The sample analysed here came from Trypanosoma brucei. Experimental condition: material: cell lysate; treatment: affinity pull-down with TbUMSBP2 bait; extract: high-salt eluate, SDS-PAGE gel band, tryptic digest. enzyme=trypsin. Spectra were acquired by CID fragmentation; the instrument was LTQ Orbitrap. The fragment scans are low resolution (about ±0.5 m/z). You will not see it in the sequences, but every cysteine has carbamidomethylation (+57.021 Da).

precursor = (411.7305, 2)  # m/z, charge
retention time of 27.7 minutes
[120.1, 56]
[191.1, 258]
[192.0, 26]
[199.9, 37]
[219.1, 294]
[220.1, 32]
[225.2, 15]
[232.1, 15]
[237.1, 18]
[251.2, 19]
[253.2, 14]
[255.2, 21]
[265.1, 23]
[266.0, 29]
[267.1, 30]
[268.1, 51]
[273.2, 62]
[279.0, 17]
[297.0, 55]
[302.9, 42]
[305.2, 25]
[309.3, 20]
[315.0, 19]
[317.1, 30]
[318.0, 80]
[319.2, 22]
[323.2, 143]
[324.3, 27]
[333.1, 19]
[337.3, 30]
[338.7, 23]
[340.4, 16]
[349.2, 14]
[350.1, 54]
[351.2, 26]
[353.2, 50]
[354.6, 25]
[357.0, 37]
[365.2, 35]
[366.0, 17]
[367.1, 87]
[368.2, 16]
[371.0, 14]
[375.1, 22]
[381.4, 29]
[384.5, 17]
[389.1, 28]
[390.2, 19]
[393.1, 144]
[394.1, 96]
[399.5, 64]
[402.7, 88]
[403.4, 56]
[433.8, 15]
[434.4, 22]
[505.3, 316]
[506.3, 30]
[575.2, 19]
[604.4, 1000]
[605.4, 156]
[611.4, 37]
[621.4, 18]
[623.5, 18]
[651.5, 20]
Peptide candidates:
1. AFVAWTK | 80%
2. anything else | 20%
Neutral mass: 821.446 Da
Matched peaks: y(5) (604.4) | y(4) (505.3) | b(2) (219.1) | a(2) (191.1) | y(5)+i (605.4) | prec-H2O^2 (402.7) | y(6)-H2O^2 (367.1) | imm. F (120.1) | y(4)+i (506.3) | b(4) (389.1)